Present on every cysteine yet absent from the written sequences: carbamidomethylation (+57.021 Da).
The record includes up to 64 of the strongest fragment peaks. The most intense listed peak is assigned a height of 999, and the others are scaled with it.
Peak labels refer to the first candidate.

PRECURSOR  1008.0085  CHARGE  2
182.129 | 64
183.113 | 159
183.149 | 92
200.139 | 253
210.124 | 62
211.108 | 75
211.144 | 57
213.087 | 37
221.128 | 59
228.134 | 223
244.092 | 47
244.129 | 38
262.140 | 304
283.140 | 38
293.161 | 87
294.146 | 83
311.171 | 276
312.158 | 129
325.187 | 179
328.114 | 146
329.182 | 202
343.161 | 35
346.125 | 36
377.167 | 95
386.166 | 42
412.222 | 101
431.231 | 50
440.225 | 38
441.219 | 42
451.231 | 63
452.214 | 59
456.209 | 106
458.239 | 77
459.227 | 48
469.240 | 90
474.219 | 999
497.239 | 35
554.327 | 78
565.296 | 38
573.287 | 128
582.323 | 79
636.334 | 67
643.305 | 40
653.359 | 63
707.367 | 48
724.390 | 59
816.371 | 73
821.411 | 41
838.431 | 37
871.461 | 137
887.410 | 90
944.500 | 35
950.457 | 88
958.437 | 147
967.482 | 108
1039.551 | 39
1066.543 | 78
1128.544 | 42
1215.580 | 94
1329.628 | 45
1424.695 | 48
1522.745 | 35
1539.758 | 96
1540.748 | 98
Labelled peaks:
m/z 262.14: y2 +DK
m/z 377.17: y3 +D
m/z 474.22: y4 +P
m/z 573.29: y5 +V
m/z 816.37: y7 +NE
m/z 887.41: y8 +A
m/z 958.44: y9 +A
m/z 1128.54: y11 +GI
m/z 1215.58: y12 +S
m/z 1329.63: y13 +N
m/z 1539.76: y15 +PL
m/z 228.13: b2 +QV
m/z 329.18: b3 +T
m/z 244.13: y2-H2O
m/z 456.21: y4-H2O
m/z 1522.75: y15-NH3
m/z 210.12: b2-H2O
m/z 211.11: b2-NH3
m/z 311.17: b3-H2O
m/z 312.16: b3-NH3
m/z 458.24: b4-H2O
m/z 459.23: b4-NH3
m/z 1039.55: b10-H2O
m/z 200.14: a2
m/z 183.15: int(PL-CO)
m/z 211.14: int(PL)
m/z 213.09: int(PD)
m/z 244.09: int(NE)
m/z 325.19: int(PLN)
m/z 328.11: int(PDD)
m/z 343.16: int(NEV)
m/z 386.17: int(AANE)
m/z 412.22: int(PLNS)
m/z 469.24: int(PLNSG)
m/z 582.32: int(PLNSGI)
m/z 1540.75: y15 isotope
Peptide call: QVTFPLNSGIAANEVPDDK (confidence 99%)
Modifications: none | Monoisotopic mass: 2014.0007 Da | Precursor mass error: +0.8 ppm | Share of listed intensity explained: 72% | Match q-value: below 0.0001 | From protein: non-specific serine/threonine protein kinase (g.40579, A0A1B6GMX9) | Measured neutral mass: 2014.002 Da

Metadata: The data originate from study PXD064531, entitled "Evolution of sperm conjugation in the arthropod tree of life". Conditions of this sample: organism: Cuerna striata; material: spermatostyles (pooled from several males); extract: SDS-PAGE gel slice, in-gel tryptic digest; fraction: gel slice 3. The protease used was trypsin. MS used: Orbitrap Fusion Lumos.